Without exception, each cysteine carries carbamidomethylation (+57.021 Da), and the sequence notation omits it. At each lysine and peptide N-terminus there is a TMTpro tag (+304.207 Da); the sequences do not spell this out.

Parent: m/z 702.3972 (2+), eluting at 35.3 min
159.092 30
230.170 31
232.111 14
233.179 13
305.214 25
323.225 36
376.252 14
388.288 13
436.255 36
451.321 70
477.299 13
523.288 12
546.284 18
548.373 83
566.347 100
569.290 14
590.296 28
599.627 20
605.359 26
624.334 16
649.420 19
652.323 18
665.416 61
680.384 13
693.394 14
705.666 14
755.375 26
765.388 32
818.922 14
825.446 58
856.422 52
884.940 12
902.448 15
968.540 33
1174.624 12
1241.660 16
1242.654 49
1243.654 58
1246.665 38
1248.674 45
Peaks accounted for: y2 at 548.373; y1 at 451.321; b5 at 856.422; b1 at 436.255; y6 at 968.540; b4 at 755.375; tag ion at 305.214; y3 at 649.420; b3 at 624.334; precursor-H2O++ at 693.394; b2 at 523.288
Proposed peptide: MSTMTPK
Probability: 99%
Also possible: -
Mods: only the fixed ones
Elemental formula: C48[13C]14H108N10[15N]4O17S2
Mass error: -0.8 ppm
Explained intensity: 32%
Bond coverage: 6 of 6
Protein: Transmembrane emp24 domain-containing protein 2 (Tmed2, Q9R0Q3)
Location: 98-104
Species: Mus musculus

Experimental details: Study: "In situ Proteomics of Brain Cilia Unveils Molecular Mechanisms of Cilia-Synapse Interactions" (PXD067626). Organism: Mus musculus. Sample conditions: extract: streptavidin-enriched biotinylated proteins; fraction: fraction 9. The peptides result from digestion with trypsin. MS2 fragmentation method: HCD.